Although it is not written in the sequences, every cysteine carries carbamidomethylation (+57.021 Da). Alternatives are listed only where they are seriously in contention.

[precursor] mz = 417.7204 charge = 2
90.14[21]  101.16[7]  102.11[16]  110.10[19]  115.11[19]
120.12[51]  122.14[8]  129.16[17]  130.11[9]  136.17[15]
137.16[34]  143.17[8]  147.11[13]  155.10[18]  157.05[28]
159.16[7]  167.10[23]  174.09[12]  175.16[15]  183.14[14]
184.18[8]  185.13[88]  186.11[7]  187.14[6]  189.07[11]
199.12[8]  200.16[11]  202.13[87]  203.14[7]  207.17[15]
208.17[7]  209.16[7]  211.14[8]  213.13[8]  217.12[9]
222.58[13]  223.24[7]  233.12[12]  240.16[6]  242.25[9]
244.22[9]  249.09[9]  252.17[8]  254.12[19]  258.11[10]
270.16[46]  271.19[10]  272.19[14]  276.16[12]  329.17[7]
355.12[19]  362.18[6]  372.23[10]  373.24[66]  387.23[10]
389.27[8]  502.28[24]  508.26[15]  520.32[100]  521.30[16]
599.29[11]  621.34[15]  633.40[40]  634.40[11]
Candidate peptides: {"SNIFTSR[+10.0083]": "65%", "SNLFTSR[+10.0083]": "30%"}
Neutral mass: 833.426 Da
Interpreted peaks for the first candidate:
185.13 y1
272.19 y2
373.24 y3
520.32 y4
633.40 y5
202.13 b2
502.28 y4-H2O
174.09 a2
120.12 imm(F)
521.30 y4 isotope
634.40 y5 isotope

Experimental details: Species sampled: Homo sapiens. These spectra were measured on Orbitrap Fusion. Fragment tolerance: 0.5 m/z.